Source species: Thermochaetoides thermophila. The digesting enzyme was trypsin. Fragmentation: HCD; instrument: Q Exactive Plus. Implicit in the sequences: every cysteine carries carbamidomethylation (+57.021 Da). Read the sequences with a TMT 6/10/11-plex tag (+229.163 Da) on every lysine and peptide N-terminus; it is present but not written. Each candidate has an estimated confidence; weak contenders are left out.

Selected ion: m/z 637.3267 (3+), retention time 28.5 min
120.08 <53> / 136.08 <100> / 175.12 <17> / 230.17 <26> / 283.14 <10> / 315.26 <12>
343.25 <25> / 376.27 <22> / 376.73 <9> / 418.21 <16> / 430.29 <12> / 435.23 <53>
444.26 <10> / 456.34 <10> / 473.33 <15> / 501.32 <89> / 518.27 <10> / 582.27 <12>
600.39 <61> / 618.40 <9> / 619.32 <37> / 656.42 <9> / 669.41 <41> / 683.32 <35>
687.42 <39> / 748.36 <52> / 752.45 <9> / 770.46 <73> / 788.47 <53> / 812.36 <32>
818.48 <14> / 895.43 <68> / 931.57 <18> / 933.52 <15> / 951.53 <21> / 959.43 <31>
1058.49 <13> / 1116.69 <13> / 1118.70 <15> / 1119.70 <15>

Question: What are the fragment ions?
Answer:
| m/z | ion |
|---|---|
| 120.08 | imm F |
| 136.08 | imm Y |
| 175.12 | y1 |
| 230.17 | intact tag |
| 315.26 | a1 |
| 343.25 | b1 |
| 418.21 | y3-17 |
| 430.29 | b2 |
| 435.23 | y3 |
| 473.33 | a3 |
| 501.32 | b3 |
| 518.27 | y4-64 |
| 582.27 | y4 |
| 600.39 | b4 |
| 619.32 | y5-64 |
| 669.41 | b5-18 |
| 683.32 | y5 |
| 687.42 | b5 |
| 748.36 | y6-64 |
| 770.46 | b6-18 |
| 788.47 | b6 |
| 812.36 | y6 |
| 895.43 | y7-64 |
| 933.52 | b7-18 |
| 951.53 | b7 |
| 959.43 | y7 |
| 1058.49 | y8-64 |

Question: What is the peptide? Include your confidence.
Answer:
* ISAVSTYFETM[Oxidation]PYR [0.90]

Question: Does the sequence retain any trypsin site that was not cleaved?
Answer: Missed sites: 0.

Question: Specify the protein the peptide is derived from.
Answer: Serine hydroxymethyltransferase (CTHT_0016310, G0S282, Chaetomium thermophilum), residues 159 to 172.

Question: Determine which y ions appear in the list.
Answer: y1, y3, y4, y5, y6 and y7.